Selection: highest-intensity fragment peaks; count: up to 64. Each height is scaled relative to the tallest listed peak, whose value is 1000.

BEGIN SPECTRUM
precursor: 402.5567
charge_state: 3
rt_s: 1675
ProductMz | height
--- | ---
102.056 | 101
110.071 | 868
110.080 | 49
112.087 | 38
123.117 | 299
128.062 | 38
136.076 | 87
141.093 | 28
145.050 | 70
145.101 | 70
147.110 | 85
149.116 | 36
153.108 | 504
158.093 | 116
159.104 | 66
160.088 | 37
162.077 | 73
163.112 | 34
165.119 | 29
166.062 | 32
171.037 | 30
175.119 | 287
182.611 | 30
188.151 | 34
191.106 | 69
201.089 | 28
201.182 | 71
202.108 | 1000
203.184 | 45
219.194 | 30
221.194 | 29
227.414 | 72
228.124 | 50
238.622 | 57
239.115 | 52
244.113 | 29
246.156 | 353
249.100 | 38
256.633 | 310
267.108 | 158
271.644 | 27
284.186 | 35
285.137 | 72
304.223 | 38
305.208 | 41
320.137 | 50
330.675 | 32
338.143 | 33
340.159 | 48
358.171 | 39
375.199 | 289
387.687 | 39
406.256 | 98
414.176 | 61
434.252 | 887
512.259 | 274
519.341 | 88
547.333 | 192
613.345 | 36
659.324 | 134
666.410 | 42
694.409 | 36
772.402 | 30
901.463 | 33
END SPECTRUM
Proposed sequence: [iTRAQ8plex]-ELFHEAR (0.99)
Modifications: an iTRAQ 8-plex tag on the N-terminus; Formula: C47[13C]7H84N15[15N]O15; Backbone bonds with an ion: 6 of 6; Residues whose order the peaks leave open: none
Ion assignments:
imm(E) 102.056
imm(H) 110.071
imm(R-17) 112.087
y1-17 158.093
y1 175.119
internal EA 201.089
internal HE-28 239.115
y2 246.156
internal HE-18 249.100
y4^2+ 256.633
internal HE 267.108
internal FH 285.137
y3-17 358.171
y3 375.199
a1 406.256
internal FHE 414.176
b1 434.252
y4 512.259
a2 519.341
b2 547.333
y5 659.324
a3 666.410
b3 694.409
y6 772.402

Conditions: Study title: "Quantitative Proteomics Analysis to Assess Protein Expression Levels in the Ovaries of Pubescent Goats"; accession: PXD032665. Source species: Capra hircus. Sample conditions: strain: Anhui white goat; material: ovary; itraq mix: prepubertal and pubertal ovaries. The proteins had been digested by trypsin. Instrument | Q Exactive HF.